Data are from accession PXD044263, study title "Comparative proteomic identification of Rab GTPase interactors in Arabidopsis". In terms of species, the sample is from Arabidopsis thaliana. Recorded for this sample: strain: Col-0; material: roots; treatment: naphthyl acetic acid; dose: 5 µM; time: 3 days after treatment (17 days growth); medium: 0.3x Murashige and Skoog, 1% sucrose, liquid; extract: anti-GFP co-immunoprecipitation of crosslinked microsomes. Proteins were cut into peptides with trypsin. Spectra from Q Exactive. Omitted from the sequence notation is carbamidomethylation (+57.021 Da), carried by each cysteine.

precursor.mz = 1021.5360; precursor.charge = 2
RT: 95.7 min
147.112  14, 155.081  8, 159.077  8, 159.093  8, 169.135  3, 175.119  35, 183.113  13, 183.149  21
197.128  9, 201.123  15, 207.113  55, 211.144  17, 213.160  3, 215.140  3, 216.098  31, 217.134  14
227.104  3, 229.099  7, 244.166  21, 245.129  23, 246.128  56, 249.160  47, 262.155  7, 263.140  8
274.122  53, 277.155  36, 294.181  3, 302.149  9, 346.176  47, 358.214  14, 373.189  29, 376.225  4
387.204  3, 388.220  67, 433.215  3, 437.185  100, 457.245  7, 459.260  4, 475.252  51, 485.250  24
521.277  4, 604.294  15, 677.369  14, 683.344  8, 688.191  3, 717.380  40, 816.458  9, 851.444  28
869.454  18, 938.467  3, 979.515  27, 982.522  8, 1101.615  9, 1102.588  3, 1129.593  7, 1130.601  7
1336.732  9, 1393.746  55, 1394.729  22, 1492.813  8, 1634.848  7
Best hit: YLCLVGPFIYVLESPGSK
Probability: 99%
Also possible: none close
Mods: only the fixed ones
Elemental formula: C97H148N20O26S
Precursor mass error: -1.0 ppm
Matched intensity: 60%
Neutral mass: 2041.057 Da
Ion assignments: 147.112 (y1), 155.081 (internal GP), 213.160 (internal LV), 217.134 (internal PF-CO), 245.129 (internal PF), 246.128 (internal LC-CO), 249.160 (a2), 263.140 (internal YV), 274.122 (internal LC), 277.155 (b2), 302.149 (internal GPF), 358.214 (internal PFI), 373.189 (internal CLV), 376.225 (internal IYV), 388.220 (y4), 437.185 (b3), 457.245 (y5-H2O), 475.252 (y5), 521.277 (internal PFIY), 604.294 (y6), 717.380 (y7), 816.458 (y8), 979.515 (y9), 1336.732 (y12), 1393.746 (y13), 1492.813 (y14)